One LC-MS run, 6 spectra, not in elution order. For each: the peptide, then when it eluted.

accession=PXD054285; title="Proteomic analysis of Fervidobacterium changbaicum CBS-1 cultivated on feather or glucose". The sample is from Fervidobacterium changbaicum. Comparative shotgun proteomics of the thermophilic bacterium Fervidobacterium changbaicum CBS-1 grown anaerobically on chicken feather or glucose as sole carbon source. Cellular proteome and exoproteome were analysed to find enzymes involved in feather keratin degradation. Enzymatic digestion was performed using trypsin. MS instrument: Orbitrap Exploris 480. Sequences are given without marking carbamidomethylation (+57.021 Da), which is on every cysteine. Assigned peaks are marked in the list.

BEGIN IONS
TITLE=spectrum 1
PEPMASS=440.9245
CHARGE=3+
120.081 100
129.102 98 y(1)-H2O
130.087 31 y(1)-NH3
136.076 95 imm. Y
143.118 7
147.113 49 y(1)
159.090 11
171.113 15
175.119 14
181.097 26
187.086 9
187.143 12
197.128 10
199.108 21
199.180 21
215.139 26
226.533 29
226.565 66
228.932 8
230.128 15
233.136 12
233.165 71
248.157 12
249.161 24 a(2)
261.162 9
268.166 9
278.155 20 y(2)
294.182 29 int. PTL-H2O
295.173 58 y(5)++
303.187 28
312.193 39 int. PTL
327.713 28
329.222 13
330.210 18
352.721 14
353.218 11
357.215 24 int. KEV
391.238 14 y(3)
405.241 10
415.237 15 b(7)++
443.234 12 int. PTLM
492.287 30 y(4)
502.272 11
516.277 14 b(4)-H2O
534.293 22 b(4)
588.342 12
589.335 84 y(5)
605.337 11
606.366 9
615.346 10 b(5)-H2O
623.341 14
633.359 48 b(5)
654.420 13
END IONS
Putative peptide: YLKEVVPTLMK
Chance of being right: 0.99
Other possibilities: none found
tR = 56.6 min

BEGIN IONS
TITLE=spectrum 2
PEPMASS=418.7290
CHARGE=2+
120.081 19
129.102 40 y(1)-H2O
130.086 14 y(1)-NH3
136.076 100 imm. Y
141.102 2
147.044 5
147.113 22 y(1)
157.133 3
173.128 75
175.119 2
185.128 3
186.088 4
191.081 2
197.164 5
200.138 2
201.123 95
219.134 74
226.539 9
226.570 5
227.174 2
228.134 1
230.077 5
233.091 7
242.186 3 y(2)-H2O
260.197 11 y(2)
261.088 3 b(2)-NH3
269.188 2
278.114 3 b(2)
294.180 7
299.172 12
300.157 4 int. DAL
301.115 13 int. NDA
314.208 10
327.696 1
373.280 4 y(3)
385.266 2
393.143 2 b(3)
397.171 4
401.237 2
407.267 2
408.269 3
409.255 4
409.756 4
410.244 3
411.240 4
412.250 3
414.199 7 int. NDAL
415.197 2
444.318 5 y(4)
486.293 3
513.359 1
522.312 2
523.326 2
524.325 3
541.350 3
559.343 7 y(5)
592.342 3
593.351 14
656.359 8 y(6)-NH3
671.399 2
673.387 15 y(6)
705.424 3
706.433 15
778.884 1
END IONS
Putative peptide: YNDALLK
Chance of being right: 0.99
Other possibilities: none found
tR = 35.0 min

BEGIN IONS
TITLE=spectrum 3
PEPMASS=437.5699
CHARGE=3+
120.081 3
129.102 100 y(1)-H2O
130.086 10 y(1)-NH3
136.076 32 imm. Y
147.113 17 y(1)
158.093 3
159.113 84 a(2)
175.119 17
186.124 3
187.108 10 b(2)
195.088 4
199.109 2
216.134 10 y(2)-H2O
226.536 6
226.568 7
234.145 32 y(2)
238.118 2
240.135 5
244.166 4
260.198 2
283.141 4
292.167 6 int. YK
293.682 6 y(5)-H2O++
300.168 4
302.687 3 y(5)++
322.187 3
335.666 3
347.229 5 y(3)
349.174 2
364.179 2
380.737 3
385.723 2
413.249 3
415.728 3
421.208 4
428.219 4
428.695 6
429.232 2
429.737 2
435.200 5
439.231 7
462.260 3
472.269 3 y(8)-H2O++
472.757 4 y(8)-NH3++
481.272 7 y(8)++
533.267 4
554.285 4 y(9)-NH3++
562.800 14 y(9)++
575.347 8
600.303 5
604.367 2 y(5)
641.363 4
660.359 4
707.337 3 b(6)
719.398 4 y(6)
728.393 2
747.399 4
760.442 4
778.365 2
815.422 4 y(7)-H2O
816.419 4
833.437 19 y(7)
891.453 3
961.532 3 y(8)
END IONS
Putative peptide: SVYKNDEKLSK
Chance of being right: 0.99
Other possibilities: none found
tR = 13.7 min

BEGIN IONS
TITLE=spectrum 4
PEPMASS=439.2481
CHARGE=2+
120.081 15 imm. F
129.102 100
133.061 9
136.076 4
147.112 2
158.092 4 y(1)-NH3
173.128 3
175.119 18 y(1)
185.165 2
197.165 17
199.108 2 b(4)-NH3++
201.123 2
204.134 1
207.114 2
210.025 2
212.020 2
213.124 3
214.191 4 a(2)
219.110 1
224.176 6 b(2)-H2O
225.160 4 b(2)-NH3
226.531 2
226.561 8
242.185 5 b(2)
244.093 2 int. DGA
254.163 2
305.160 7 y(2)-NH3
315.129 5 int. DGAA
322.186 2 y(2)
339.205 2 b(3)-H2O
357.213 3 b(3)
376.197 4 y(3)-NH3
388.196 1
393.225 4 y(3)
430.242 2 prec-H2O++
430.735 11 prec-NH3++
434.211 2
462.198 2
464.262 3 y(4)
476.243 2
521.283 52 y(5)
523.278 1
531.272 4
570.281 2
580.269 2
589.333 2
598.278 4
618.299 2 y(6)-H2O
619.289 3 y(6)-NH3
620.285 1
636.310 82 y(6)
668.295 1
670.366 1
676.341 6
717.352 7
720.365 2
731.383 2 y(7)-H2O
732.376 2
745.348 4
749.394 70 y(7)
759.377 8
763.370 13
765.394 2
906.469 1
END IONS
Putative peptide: KLDGAAFR
Chance of being right: 0.99
Other possibilities: none found
tR = 21.6 min

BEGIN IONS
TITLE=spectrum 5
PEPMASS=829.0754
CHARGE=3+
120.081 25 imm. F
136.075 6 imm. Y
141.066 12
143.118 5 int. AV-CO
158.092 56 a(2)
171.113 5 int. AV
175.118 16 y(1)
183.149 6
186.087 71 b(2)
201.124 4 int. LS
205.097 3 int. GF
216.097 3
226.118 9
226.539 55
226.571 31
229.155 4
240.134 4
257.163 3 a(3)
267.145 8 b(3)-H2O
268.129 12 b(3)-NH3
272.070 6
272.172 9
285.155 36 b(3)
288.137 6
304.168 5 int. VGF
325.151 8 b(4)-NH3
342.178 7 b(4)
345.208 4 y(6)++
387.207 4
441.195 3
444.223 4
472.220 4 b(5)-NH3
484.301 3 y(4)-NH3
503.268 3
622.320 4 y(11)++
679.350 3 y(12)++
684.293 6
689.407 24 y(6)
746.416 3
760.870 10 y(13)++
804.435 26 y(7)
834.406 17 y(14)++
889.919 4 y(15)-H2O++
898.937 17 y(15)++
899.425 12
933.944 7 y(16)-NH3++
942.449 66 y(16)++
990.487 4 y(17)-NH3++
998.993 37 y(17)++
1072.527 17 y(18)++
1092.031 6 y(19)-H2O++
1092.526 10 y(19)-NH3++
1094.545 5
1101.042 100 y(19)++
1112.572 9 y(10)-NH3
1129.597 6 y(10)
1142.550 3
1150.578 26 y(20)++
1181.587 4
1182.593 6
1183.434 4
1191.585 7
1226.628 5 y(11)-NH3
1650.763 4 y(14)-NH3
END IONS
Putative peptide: NAVGFLSEFYNNPIDDSTLGRR
Chance of being right: 0.99
Other possibilities: none found
tR = 93.2 min

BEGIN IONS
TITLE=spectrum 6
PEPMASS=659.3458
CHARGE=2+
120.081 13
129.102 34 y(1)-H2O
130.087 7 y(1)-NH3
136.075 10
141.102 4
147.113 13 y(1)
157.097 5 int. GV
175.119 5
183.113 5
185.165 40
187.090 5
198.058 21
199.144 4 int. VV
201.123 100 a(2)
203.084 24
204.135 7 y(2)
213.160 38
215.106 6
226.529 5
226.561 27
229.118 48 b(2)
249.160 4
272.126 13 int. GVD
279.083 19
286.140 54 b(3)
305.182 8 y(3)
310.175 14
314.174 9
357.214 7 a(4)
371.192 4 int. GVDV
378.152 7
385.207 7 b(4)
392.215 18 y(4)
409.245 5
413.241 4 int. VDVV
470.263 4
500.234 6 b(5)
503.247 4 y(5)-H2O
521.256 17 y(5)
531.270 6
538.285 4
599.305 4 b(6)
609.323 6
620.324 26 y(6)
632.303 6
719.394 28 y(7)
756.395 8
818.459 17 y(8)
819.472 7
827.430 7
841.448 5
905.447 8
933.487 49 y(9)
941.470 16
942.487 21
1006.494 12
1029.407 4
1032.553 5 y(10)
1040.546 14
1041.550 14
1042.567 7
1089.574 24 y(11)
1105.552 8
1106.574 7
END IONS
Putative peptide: DLGVDVVVESTGK
Chance of being right: 0.99
Other possibilities: none found
Likely also present: M(ox)MVNAFAEVYK (2+), giving b(2) (279.083), y(2) (310.175), b(3) (378.152), y(3) (409.245), y(4) (538.285), y(5) (609.323), y(6) (756.395), y(7) (827.430), y(8) (941.470), y(9) (1040.546)
tR = 68.1 min